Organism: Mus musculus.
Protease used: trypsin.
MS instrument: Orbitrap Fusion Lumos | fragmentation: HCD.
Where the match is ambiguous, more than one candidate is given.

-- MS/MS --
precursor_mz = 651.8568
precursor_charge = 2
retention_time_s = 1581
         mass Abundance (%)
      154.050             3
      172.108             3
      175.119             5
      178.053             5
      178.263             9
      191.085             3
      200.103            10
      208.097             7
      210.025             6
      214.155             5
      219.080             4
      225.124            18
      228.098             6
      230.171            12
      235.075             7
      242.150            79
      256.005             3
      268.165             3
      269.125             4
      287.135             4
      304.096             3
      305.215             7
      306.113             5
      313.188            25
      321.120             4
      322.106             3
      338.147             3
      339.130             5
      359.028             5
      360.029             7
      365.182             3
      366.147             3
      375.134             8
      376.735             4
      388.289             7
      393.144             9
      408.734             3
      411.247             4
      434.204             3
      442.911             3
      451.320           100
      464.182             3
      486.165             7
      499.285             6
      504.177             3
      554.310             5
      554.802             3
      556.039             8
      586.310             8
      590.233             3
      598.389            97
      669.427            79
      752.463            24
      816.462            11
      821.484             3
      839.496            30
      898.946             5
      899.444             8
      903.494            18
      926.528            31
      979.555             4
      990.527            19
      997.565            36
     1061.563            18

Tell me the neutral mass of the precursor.
Mass (neutral) 1301.699 Da, computed as (m/z − 1.00728) × 2.

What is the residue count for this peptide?
The peptide is 9 residues long.

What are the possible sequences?
IQASSM(ox)AFK(tmtpro)
Match probability: 0.99
Alternatives: none close

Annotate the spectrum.
ion	m/z
y1 +K(tmtpro)	451.32
y2 +F	598.39
y3 +A	669.43
y4 +M(ox)	816.46
y4^2	408.73
y5 +S	903.49
y6 +S	990.53
y7 +A	1061.56
b2 +IQ	242.15
b3 +A	313.19
y4-64	752.46
y4-64^2	376.74
y5-64	839.50
y6-64	926.53
y7-64	997.57
y8-18^2	586.31
b2-17	225.12
a2	214.16
int. QA-28	172.11
int. M(ox)A-28	191.09
int. QA	200.10
int. M(ox)A	219.08
int. SM(ox)	235.08
int. QAS-18	269.13
int. QAS	287.14
int. SSM(ox)-18	304.10
int. SM(ox)A	306.11
int. SSM(ox)	322.11
int. M(ox)AF	366.15
int. ASSM(ox)	393.14
cleaved tag	305.22

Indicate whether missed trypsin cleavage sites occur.
None.

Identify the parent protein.
Transgelin-2 (Tagln2, Q9WVA4), residues 80 to 88.